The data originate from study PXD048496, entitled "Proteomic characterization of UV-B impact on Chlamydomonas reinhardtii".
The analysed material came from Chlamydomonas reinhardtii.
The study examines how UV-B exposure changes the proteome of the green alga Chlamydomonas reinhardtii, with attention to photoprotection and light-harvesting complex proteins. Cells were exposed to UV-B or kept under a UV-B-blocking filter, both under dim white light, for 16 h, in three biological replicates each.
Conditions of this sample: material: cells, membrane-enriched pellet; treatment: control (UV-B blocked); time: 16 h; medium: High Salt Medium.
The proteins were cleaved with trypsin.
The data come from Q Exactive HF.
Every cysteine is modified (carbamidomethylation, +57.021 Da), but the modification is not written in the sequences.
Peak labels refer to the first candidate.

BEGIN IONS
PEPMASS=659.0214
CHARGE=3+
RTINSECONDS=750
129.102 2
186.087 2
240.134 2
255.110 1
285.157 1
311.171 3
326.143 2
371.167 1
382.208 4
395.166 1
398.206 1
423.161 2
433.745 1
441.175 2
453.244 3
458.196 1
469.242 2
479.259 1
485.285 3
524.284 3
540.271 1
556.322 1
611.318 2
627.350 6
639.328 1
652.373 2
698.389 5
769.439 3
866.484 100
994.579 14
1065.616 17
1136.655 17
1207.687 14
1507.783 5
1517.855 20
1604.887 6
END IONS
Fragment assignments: [(485.285, "y5"), (556.322, "y6"), (698.389, "y8"), (769.439, "y9"), (866.484, "y10"), (433.745, "y10^2"), (994.579, "y11"), (1065.616, "y12"), (1136.655, "y13"), (1207.687, "y14"), (1517.855, "y18"), (1604.887, "y19"), (186.087, "b3"), (371.167, "b5"), (458.196, "b6"), (639.328, "b16^2"), (441.175, "b6-NH3"), (240.134, "internal-PAA"), (285.157, "internal-AAAA"), (311.171, "internal-PAAA"), (382.208, "internal-PAAAA"), (453.244, "internal-PAAAAA"), (479.259, "internal-PAAAAP")]
Top candidate: GGANASPAAAAAAKPAAAAPAAAR
Confidence: near certain
PTMs: none; Molecular formula: C83H139N29O27; Calculated monoisotopic mass: 1974.0395 Da; Precursor error: +1.4 ppm; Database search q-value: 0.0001; Protein: Brix domain-containing protein (CHLRE_02g095400v5, A0A2K3E1Y3); Position in protein: 29-52; Organism: Chlamydomonas reinhardtii; Measured neutral mass: 1974.042 Da; Order not shown by the fragments: G1-A3, N4-A5, P7-A10, P20-R24